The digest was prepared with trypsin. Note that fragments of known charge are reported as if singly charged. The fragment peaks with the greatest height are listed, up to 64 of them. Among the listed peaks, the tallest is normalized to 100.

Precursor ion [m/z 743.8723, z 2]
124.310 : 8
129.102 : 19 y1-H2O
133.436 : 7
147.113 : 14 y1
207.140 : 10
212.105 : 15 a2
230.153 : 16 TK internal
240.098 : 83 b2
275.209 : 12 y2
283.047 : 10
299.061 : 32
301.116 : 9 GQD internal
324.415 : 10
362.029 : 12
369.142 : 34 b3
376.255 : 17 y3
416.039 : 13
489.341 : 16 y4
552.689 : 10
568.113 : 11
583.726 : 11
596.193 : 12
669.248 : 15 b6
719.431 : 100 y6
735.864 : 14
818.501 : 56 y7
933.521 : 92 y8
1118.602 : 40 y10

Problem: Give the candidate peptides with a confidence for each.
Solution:
1) (pyro)-QQEGQDVTELTKK - 99%